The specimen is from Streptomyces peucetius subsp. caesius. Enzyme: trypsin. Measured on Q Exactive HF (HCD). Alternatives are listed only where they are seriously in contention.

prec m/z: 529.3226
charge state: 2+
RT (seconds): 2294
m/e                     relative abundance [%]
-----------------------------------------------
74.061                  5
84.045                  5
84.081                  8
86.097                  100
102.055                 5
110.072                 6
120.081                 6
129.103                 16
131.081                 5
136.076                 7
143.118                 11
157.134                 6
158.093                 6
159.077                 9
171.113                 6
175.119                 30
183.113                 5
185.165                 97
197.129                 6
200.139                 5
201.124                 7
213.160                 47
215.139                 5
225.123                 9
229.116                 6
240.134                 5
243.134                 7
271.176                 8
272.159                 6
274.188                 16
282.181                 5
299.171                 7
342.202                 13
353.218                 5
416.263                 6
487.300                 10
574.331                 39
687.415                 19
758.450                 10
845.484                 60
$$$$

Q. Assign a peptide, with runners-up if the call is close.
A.
* LVSALSAAAVR 0.99

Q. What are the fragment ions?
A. 86.097: imm L/I | 131.081: internal SA-CO | 143.118: internal AV-CO | 158.093: y1-NH3+ | 159.077: internal SA | 171.113: internal AV | 175.119: y1+ | 183.113: internal LS-H2O | 185.165: a2+ | 201.124: internal LS | 213.160: b2+ | 272.159: internal SAL | 274.188: y2+ | 282.181: b3-H2O+ | 353.218: b4-H2O+ | 416.263: y4+ | 487.300: y5+ | 574.331: y6+ | 687.415: y7+ | 758.450: y8+ | 845.484: y9+

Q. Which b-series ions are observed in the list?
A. b2.

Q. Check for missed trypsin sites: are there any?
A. It has none.

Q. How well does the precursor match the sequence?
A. With a calculated m/z of 529.3218, the error comes to +1.4 ppm.